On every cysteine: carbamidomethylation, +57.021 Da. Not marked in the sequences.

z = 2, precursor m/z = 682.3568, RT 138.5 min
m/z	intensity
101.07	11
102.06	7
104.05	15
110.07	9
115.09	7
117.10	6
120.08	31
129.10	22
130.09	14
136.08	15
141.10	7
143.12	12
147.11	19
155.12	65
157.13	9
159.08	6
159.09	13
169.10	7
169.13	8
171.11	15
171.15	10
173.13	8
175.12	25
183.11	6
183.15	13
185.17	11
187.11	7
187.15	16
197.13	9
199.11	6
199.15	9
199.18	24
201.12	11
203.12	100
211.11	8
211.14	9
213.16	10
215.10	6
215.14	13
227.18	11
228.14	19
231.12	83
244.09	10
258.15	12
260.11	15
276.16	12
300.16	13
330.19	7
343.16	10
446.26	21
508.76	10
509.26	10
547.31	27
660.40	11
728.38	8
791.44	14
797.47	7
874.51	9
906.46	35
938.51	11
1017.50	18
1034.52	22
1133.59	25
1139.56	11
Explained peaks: 147.11 -> y1 +K, 276.16 -> y2 +E, 446.26 -> y4 +GI, 547.31 -> y5 +T, 660.40 -> y6 +L, 791.44 -> y7 +M, 906.46 -> y8 +D, 1034.52 -> y9 +Q, 1133.59 -> y10 +V, 231.12 -> b2 +VM, 330.19 -> b3 +V, 129.10 -> y1-H2O, 130.09 -> y1-NH3, 258.15 -> y2-H2O, 1017.50 -> y9-NH3, 508.76 -> y9-H2O^2, 203.12 -> a2, 143.12 -> internal GI-CO, 159.08 -> internal TG, 171.11 -> internal GI, 187.15 -> internal LT-CO, 197.13 -> internal LT-H2O, 215.14 -> internal LT, 228.14 -> internal VQ, 244.09 -> internal QD, 300.16 -> internal GIE, 343.16 -> internal VQD, 101.07 -> immonium Q, 102.06 -> immonium E, 104.05 -> immonium M, 509.26 -> y9-H2O^2 iso1
Likeliest peptide: VMVQDMLTGIEK
How sure: 0.99
PTMs: none
Molecular formula: C58H102N14O19S2
Monoisotopic mass: 1362.6887 Da
Mass error: +7.6 ppm
Species: Homo sapiens

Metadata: organism=Homo sapiens. Experimental condition: method: Q Exactive, LC-MS/MS. Proteins were cut into peptides with trypsin. Frag. method: HCD.